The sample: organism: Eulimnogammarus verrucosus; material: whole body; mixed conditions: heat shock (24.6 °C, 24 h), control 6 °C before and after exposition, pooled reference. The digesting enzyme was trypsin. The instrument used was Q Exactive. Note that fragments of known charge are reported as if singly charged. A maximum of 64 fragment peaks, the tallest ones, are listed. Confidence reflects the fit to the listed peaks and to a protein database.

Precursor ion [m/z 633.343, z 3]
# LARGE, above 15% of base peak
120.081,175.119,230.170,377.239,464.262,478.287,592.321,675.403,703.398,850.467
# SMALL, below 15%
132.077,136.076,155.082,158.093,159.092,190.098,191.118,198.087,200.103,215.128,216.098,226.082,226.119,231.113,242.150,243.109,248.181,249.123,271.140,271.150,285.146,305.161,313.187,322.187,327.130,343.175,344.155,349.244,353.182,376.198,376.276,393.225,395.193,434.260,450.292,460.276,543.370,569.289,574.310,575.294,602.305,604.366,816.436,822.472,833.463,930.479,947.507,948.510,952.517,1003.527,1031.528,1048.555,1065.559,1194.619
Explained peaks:
- imm F, 120.081
- internal PG, 155.082
- y1-NH3, 158.093
- y1, 175.119
- internal TN-H2O, 198.087
- internal QA, 200.103
- internal TN, 216.098
- internal PGA, 226.119
- whole tag, 230.170
- internal FT-H2O, 231.113
- internal QI, 242.150
- internal NQ, 243.109
- internal FT, 249.123
- internal QAA, 271.140
- y2-NH3, 305.161
- internal IQA, 313.187
- y2, 322.187
- internal TNQ, 344.155
- a1, 349.244
- y3-NH3, 376.198
- b1, 377.239
- y3, 393.225
- a2, 450.292
- b2-H2O, 460.276
- y4, 464.262
- b2, 478.287
- y5-NH3, 575.294
- y5, 592.321
- a5, 675.403
- b5, 703.398
- y7-NH3, 816.436
- a6, 822.472
- y7, 833.463
- b6, 850.467
- y8-NH3, 930.479
- y8, 947.507
- y9-NH3, 1031.528
- y9, 1048.555
- b8, 1065.559
Likeliest peptide: [TMT6plex]-FTPGAFTNQIQAAFR (confident, 99%)
PTMs: a TMT 6/10/11-plex tag on the N-terminus
Formula: C85[13C]4H133N22[15N]O23
Intensity explained: 84%
Bond coverage: 11 of 14